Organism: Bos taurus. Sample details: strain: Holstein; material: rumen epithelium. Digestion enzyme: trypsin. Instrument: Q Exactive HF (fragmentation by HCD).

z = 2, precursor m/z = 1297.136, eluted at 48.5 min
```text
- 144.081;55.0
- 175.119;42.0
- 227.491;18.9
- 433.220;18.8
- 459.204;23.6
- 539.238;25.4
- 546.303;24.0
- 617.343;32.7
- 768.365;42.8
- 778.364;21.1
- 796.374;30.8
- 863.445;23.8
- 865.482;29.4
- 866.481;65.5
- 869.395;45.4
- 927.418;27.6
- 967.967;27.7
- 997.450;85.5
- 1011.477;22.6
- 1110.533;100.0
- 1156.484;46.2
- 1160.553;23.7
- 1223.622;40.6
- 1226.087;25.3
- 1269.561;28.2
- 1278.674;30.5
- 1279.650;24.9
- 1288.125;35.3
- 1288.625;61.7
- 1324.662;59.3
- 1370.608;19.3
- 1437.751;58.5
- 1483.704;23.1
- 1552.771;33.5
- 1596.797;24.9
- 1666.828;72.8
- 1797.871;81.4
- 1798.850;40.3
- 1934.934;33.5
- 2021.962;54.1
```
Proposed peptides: {"AAMGAGISHMNDLTIIQTTQGFC(cam)R": "strong, 90%"}
Theoretical neutral mass: 2592.2247 Da; Share of listed intensity explained: 77%; Source protein: PGM2 protein (PGM2, A6QQ11); Taxon: Bos taurus; Measured neutral mass: 2592.257 Da
Peak identities: 175.119 [y1], 459.204 [b6], 539.238 [y4], 768.365 [y13-NH3^2+], 778.364 [b9-H2O], 796.374 [b9], 869.395 [y7], 927.418 [b10], 967.967 [y16^2+], 997.450 [y8], 1011.477 [y17^2+], 1110.533 [y9], 1156.484 [b12], 1160.553 [y21^2+], 1223.622 [y10], 1226.087 [y22^2+], 1269.561 [b13], 1288.125 [precursor-H2O^2+], 1288.625 [precursor-NH3^2+], 1324.662 [y11], 1370.608 [b14], 1437.751 [y12], 1483.704 [b15], 1552.771 [y13], 1596.797 [b16], 1666.828 [y14], 1797.871 [y15], 1934.934 [y16], 2021.962 [y17]